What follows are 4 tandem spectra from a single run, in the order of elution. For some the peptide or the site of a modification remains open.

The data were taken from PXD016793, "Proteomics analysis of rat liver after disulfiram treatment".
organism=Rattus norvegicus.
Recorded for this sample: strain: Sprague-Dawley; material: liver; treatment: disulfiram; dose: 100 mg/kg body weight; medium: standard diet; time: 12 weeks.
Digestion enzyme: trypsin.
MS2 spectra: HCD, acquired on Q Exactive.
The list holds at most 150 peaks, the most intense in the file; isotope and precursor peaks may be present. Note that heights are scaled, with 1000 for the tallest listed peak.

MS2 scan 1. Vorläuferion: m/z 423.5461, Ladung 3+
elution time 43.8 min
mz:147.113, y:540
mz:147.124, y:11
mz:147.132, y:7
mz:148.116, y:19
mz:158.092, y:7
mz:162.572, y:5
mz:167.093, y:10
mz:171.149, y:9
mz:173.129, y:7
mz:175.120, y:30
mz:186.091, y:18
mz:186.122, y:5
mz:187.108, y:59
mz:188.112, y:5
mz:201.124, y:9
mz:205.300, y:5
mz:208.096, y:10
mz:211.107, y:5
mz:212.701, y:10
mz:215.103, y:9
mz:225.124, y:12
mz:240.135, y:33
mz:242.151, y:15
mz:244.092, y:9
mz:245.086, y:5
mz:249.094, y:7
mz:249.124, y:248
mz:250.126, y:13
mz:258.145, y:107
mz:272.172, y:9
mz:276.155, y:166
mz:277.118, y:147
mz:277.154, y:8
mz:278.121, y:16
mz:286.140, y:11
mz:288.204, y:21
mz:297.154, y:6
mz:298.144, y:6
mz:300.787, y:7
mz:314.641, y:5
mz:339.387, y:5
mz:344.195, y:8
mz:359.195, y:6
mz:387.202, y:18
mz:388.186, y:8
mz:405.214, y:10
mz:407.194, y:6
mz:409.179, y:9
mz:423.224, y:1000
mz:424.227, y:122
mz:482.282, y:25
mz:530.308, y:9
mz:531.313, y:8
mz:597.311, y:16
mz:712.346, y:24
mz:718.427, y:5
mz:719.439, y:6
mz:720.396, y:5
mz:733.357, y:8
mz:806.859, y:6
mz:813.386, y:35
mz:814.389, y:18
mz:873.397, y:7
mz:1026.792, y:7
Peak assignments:
y1 +R	175.120
y2 +I	288.204
y3 +H[Carbamidomethyl]	482.282
y4 +D	597.311
y5 +D	712.346
y6 +T	813.386
y6++	407.194
b2 +LQ	242.151
y1-NH3	158.092
b2-NH3	225.124
y6 iso1	814.389
Suggested sequence: LQDVTDDH[Carbamidomethyl]IR, 0.40 / something unlisted, 0.60
Observed mass: 1267.616 Da

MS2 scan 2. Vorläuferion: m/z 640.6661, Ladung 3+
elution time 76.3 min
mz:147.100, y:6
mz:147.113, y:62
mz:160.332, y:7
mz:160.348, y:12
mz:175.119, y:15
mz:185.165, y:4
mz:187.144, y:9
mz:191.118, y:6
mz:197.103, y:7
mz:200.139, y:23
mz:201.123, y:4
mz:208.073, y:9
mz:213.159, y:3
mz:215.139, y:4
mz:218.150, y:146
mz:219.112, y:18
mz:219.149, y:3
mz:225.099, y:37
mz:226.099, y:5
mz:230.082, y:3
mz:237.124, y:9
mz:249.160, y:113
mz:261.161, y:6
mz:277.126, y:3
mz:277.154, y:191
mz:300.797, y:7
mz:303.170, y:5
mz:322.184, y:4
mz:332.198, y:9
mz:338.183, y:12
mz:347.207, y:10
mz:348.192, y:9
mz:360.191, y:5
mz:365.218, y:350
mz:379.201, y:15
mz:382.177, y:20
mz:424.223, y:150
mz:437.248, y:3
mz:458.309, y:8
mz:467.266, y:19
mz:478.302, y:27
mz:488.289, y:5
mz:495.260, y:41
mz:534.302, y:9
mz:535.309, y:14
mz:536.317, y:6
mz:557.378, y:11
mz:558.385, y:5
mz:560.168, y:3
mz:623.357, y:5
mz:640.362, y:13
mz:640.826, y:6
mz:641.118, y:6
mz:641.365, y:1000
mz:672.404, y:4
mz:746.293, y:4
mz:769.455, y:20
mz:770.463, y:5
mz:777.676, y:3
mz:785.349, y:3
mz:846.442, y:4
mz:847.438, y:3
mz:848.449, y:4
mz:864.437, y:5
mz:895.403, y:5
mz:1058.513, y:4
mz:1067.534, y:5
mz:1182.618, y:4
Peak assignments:
y1 +R	175.119
y4 +GLL	458.309
y5 +V	557.378
y6 +D	672.404
y7 +P	769.455
b2 +SH	225.099
b3 +L	338.183
b4 +V	437.248
y11-CH4SO	1182.618
a2	197.103
b2 iso1	226.099
y5 iso1	558.385
y7 iso1	770.463
Suggested sequence: SHLVVHSNM[Oxidation]EPDVGLLR as its M+1 isotope, 0.85 / something unlisted, 0.15
PTMs: oxidation on M9; Explained intensity: 5%; Backbone bonds with an ion: 8 of 16; Observed mass: 1918.976 Da (M+1 peak); Residues whose order the peaks leave open: S1-H2, V5-E10, G14-L16

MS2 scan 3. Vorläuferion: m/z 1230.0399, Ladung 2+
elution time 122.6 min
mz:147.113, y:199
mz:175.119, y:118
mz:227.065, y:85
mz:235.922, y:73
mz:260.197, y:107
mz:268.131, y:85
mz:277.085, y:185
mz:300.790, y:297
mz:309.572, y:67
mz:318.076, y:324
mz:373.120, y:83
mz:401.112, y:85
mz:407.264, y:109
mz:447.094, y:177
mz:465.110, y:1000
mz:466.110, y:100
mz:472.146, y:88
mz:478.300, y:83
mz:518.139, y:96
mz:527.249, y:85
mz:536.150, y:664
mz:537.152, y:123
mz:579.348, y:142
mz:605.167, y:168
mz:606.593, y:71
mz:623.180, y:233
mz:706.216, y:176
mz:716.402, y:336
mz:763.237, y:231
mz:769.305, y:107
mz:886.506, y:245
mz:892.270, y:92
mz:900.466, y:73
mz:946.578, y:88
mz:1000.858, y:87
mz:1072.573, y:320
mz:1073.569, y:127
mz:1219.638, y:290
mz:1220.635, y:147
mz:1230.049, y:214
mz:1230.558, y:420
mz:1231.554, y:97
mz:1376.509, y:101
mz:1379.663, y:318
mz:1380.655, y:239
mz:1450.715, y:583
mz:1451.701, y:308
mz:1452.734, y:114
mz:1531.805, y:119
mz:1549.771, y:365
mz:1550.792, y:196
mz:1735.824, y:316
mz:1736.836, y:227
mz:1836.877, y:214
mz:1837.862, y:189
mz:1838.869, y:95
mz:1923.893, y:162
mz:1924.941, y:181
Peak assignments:
y1 +K	147.113
y2 +L	260.197
y3 +F	407.264
y4 +A	478.300
y5 +T	579.348
y6 +H	716.402
y8 +GI	886.506
y10 +GE	1072.573
y11 +F	1219.638
y12 +C[Carbamidomethyl]	1379.663
y13 +A	1450.715
y14 +V	1549.771
y16 +GE	1735.824
y17 +T	1836.877
y18 +S	1923.893
b2 +[Formyl]-C[Carbamidomethyl]E	318.076
b3 +M[Oxidation]	465.110
b4 +A	536.150
b5 +S	623.180
b3-CH4SO	401.112
b3-H2O	447.094
b4-CH4SO	472.146
b4-H2O	518.139
b5-H2O	605.167
b6-H2O	706.216
b7-H2O	763.237
b8-H2O	892.270
int(EM[Oxidation])	277.085
b3 iso1	466.110
b4 iso1	537.152
y10 iso1	1073.569
y11 iso1	1220.635
y12 iso1	1380.655
y16 iso1	1736.836
Suggested sequence: [Formyl]-C[Carbamidomethyl]EM[Oxidation]ASTGEVAC[Carbamidomethyl]FGEGIHTAFLK, 0.90
PTMs: formylation on the N-terminus, carbamidomethylation on C1, oxidation on M3 and carbamidomethylation on C11; Mass error: +2.0 ppm; Explained intensity: 71%; Backbone bonds with an ion: 17 of 21; Observed mass: 2458.065 Da; Residues whose order the peaks leave open: C1-E2, G7-E8, G13-E14, G15-I16

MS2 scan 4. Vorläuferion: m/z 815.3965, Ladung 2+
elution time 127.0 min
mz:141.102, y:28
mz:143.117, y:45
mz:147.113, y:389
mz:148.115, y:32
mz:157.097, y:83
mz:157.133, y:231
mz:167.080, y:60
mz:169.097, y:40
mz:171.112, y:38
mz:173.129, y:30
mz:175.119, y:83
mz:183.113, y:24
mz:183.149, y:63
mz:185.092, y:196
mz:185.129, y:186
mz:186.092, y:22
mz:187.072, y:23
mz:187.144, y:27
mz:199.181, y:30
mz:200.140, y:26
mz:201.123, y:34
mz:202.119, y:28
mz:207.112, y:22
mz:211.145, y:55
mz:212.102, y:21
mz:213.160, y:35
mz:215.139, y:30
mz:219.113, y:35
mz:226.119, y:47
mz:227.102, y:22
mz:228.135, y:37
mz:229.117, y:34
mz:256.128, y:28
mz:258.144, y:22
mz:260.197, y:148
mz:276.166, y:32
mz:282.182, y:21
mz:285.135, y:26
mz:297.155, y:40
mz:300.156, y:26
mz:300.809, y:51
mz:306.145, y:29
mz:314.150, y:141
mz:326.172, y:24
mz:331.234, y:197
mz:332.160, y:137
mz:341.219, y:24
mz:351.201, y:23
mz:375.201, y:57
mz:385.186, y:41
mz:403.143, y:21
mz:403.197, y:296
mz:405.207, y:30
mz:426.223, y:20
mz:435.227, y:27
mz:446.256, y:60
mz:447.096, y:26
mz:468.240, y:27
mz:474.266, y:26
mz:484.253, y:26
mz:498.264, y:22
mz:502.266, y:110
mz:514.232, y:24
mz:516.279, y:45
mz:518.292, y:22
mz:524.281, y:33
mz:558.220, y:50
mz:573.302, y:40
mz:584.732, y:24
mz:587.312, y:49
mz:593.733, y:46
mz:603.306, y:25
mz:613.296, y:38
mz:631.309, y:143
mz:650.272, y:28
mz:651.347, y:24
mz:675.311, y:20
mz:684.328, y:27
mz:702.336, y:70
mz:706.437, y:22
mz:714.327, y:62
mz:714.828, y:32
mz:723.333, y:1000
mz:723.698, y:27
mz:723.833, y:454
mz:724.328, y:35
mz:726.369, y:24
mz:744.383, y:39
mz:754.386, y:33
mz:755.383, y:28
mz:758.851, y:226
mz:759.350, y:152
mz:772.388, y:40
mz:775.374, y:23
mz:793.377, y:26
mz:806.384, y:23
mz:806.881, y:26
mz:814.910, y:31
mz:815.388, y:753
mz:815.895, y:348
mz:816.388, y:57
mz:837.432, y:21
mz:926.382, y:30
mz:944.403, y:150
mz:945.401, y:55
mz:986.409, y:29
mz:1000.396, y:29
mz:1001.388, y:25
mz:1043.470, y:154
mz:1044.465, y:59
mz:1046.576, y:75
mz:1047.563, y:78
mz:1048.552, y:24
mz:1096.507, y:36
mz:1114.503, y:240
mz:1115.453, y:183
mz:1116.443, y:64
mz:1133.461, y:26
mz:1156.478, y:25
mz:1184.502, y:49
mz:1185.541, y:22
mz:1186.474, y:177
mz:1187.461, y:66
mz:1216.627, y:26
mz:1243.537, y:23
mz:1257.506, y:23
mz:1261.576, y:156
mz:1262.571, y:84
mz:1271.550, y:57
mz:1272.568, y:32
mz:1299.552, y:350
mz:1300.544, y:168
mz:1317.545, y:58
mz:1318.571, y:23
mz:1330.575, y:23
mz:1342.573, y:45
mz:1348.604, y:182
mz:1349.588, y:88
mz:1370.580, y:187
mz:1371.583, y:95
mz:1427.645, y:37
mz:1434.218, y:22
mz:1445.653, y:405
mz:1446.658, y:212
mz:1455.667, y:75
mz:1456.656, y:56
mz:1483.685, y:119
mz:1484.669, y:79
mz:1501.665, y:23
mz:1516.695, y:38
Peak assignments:
y1 +K	147.113
y2 +L	260.197
y3 +A	331.234
y4 +D	446.256
y7 +SME	793.377
y8 +E[Cation:Na]	944.403
y9 +V	1043.470
y10 +A	1114.503
y11 +F	1261.576
y12 +S	1348.604
y13 +P	1445.653
y13++	723.333
y14 +A	1516.695
y14++	758.851
b2 +IA	185.129
b3 +P	282.182
b5 +SF	516.279
b6 +A	587.312
b12	1299.552
b13 +A	1370.580
b14 +L	1483.685
y7-H2O	775.374
y8-H2O	926.382
y10-H2O	1096.507
y13-H2O	1427.645
y13-H2O++	714.327
b4-H2O	351.201
b5-H2O	498.264
a2	157.133
a12	1271.550
precursor-H2O++	806.384
precursor-NH3++	806.881
precursor++	815.388
int(AP-CO)	141.102
int(AV-CO)	143.117
int(PS-CO)	157.097
int(PS-H2O)	167.080
int(AP)	169.097
int(AV)	171.112
int(PS)	185.092
int(DA)	187.072
int(FA)	219.113
int(APS)	256.128
int(DAL)	300.156
int(SFA)	306.145
int(PSF-H2O)	314.150
int(PSF)	332.160
int(APSF)	403.197
int(PSFAV)	502.266
y1 iso1	148.115
y13-H2O++ iso1	714.828
y13++ iso1	723.833
y13++ iso2	724.328
y14++ iso1	759.350
precursor++ iso1	815.895
y8 iso1	945.401
y9 iso1	1044.465
y11 iso1	1262.571
b13 iso1	1371.583
y13 iso1	1446.658
Suggested sequence: IAPSFAVESMEDALK + a sodium ion in place of a proton (+21.982 Da) (site open), 0.90
Observed mass: 1628.778 Da